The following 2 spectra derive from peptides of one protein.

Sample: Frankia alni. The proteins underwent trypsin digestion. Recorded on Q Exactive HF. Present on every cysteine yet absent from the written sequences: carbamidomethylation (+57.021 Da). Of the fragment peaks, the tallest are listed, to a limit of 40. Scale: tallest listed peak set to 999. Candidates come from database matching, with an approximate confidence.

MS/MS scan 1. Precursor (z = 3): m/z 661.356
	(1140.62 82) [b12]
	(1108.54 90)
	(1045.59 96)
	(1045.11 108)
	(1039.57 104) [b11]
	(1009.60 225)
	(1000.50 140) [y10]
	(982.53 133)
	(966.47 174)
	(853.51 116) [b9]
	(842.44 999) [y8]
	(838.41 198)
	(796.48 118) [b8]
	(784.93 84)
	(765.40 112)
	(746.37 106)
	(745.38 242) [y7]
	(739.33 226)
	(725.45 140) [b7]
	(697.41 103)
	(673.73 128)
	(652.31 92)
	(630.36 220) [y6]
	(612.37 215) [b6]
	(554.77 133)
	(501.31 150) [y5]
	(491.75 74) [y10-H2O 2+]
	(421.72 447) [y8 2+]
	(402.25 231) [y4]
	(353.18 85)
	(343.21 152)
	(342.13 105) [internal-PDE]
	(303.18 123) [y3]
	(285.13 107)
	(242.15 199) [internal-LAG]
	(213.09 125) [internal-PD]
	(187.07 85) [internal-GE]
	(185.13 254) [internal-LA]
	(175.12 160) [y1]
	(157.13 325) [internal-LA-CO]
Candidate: KVIDGVLAGEGTPDEVVAGR - very high

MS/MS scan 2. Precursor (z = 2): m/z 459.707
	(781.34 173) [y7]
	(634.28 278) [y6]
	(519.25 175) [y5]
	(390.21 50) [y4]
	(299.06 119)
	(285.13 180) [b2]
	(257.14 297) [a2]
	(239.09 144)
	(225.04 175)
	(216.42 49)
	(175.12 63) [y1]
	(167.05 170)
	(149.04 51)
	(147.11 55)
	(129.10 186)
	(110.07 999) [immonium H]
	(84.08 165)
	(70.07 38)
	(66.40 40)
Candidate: HFDEASGR - very high

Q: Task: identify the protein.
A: Aspartyl/glutamyl-tRNA(Asn/Gln) amidotransferase subunit B (gatB, Q0RDI4).

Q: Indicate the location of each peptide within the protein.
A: HFDEASGR (278-285), KVIDGVLAGEGTPDEVVAGR (418-437).

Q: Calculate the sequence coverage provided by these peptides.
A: 6% of the protein: 28 of 505 residues.